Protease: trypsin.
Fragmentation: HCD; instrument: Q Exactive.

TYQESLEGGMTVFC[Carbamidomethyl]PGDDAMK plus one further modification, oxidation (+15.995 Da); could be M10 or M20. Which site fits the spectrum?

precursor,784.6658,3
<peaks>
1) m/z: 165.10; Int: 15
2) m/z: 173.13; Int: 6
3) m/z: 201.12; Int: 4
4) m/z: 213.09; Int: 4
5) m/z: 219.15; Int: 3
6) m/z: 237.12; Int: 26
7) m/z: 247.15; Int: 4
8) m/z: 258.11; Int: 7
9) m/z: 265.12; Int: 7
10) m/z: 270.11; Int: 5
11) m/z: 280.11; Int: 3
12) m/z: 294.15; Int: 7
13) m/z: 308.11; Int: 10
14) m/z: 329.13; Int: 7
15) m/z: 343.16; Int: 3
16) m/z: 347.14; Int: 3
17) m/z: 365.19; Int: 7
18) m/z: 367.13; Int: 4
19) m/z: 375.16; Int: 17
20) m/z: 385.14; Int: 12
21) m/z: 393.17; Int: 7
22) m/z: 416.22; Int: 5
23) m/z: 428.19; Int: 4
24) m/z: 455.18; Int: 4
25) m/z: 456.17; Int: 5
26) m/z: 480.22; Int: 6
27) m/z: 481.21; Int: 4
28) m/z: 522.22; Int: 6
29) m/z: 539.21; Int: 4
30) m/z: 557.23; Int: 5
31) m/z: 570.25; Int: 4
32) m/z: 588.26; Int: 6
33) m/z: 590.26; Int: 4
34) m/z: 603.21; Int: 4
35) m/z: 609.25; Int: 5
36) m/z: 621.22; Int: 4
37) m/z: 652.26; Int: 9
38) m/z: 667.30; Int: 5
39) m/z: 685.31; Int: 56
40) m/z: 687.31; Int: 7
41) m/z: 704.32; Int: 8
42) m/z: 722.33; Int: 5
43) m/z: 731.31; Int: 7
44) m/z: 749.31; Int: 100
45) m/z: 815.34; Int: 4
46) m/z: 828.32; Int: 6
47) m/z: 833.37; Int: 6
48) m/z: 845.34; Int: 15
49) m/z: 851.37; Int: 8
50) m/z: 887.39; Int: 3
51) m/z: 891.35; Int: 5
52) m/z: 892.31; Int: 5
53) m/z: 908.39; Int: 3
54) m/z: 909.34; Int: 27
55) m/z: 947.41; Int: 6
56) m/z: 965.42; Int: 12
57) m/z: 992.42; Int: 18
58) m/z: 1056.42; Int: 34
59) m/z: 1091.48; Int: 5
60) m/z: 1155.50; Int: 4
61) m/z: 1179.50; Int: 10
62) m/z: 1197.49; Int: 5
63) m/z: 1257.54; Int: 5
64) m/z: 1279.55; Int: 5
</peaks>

M20 is the site: TYQESLEGGMTVFC[Carbamidomethyl]PGDDAM[Oxidation]K. With the modification on M20 there is a fit to y7 at 749.31, y8 at 909.34 and y9 at 1056.42; with it on M10 there is not.

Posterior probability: 0.99
Peak identities:
m/z 173.13: internal SL-CO
m/z 201.12: internal SL
m/z 219.15: internal VF-CO
m/z 237.12: a2
m/z 247.15: internal VF
m/z 258.11: internal QE
m/z 265.12: b2
m/z 270.11: internal PGD
m/z 280.11: internal FC[Carbamidomethyl]-CO
m/z 294.15: y2
m/z 308.11: internal FC[Carbamidomethyl]
m/z 343.16: y7-CH4SO(2+)
m/z 347.14: internal GGMT
m/z 365.19: y3
m/z 375.16: y7(2+)
m/z 385.14: internal PGDD
m/z 393.17: b3
m/z 416.22: y4-CH4SO
m/z 455.18: y8(2+)
m/z 456.17: internal PGDDA
m/z 480.22: y4
m/z 522.22: b4
m/z 603.21: internal PGDDAM[Oxidation]
m/z 609.25: b5
m/z 652.26: y6
m/z 685.31: y7-CH4SO
m/z 704.32: b6-H2O
m/z 722.33: b6
m/z 731.31: y7-H2O
m/z 749.31: y7
m/z 833.37: b7-H2O
m/z 845.34: y8-CH4SO
m/z 851.37: b7
m/z 891.35: y8-H2O
m/z 892.31: y8-NH3
m/z 908.39: b8
m/z 909.34: y8
m/z 947.41: b9-H2O
m/z 965.42: b9
m/z 992.42: y9-CH4SO
m/z 1056.42: y9
m/z 1091.48: y10-CH4SO
m/z 1179.50: b11-H2O
m/z 1197.49: b11
m/z 1279.55: b12-NH3